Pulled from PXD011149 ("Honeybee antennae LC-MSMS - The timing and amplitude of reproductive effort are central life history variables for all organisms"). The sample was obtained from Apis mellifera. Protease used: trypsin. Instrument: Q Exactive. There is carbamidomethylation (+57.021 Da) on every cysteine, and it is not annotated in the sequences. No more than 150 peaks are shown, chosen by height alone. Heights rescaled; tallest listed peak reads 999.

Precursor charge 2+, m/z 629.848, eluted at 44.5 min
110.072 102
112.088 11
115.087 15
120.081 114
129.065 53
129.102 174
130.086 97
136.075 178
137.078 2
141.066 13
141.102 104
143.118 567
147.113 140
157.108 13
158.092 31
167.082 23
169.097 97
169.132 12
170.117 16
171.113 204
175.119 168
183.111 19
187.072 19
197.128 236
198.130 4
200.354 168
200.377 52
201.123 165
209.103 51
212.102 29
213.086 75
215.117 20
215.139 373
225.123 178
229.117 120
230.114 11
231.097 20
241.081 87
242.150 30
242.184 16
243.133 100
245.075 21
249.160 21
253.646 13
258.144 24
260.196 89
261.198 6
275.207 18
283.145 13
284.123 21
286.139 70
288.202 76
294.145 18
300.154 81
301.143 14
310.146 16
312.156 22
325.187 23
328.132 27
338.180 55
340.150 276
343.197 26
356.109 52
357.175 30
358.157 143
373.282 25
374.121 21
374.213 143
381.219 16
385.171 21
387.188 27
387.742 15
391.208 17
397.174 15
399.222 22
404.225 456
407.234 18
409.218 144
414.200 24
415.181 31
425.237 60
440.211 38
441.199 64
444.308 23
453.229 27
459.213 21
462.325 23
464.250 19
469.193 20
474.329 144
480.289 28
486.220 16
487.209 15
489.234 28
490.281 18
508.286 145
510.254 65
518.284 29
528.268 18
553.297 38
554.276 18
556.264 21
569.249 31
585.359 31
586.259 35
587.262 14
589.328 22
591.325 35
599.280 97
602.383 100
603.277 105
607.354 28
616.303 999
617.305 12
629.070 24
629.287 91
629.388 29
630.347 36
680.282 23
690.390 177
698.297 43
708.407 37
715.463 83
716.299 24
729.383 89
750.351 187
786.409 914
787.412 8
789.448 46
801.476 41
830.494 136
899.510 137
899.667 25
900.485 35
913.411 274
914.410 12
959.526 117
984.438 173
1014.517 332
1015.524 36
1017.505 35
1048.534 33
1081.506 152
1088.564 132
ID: AVEEDIQTIIK
ID confidence: 99%
Runners-up: -
Mods: none
Bond coverage: 9 of 10
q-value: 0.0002
Peak annotations: y(1) +K at 147.113, y(2) +I at 260.196, y(3) +I at 373.282, y(4) +T at 474.329, y(5) +Q at 602.383, y(6) +I at 715.463, y(7) +D at 830.494, y(8) +E at 959.526, y(9) +E at 1088.564, b(2) +AV at 171.113, b(3) +E at 300.154, y(1)-H2O at 129.102, y(1)-NH3 at 130.086, y(2)-H2O at 242.184, y(5)-NH3 at 585.359, y(7)-NH3²⁺ at 407.234, a(2) at 143.118, y(2) M+1 at 261.198
Likely co-fragmented peptide: EIDIGIPDATGR, charge 2, m/z 628.83; its peaks: y(1) at 175.119, b(2) at 243.133, b(3) at 358.157, y(4) at 404.225, b(5) at 528.268, y(6) at 616.303, y(7) at 729.383, y(8) at 786.409, y(10) at 1014.517